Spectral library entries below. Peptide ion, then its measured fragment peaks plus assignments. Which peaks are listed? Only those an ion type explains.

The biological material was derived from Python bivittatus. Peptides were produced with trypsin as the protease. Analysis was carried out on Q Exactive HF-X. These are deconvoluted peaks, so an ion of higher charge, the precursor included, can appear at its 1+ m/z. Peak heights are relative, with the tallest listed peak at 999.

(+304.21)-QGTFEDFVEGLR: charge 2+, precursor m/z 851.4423
1701.88 [999] (prec)
720.40 [390] (y6)
345.22 [201] (y3)
982.48 [171] (b6)
175.12 [142] (y1)
1269.61 [133] (y11)
433.27 [111] (b1)
120.08 [74] (imm. F)
835.43 [74] (y7)
1129.55 [70] (b7)
305.21 [59] (whole tag)
158.09 [46] (y1-17)
591.34 [43] (b3)
1111.54 [43] (y9)
1212.59 [40] (y10)
1228.62 [37] (b8)
405.28 [37] (a1)
964.47 [37] (y8)
1357.66 [36] (b9)
867.45 [33] (b5)
738.41 [33] (b4)
328.20 [30] (y3-17)
573.33 [27] (y5)
474.27 [24] (y4)
Estimated probability: 0.99

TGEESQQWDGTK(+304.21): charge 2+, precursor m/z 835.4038
609.39 [999] (y3)
724.42 [937] (y4)
910.50 [932] (y5)
451.32 [527] (y1)
288.12 [284] (b3)
1038.55 [273] (y6)
1021.53 [238] (y6-17)
552.37 [213] (y2)
159.08 [206] (b2)
417.16 [192] (b4)
216.10 [152] (int(SQ))
187.07 [143] (int(GE))
1020.54 [135] (y6-18)
259.09 [130] (int(EE))
614.24 [113] (b6-18)
399.15 [112] (b4-18)
344.16 [96] (int(SQQ))
316.11 [92] (int(GEE))
632.25 [91] (b6)
1253.64 [90] (y8)
706.40 [85] (y4-18)
760.31 [79] (b7)
892.49 [77] (y5-18)
504.19 [75] (b5)
486.18 [74] (b5-18)
257.12 [73] (int(QQ))
1149.59 [71] (y7-17)
270.11 [68] (b3-18)
1148.60 [67] (y7-18)
305.21 [67] (whole tag)
591.38 [64] (y3-18)
241.08 [60] (int(EE-18))
Estimated probability: 0.99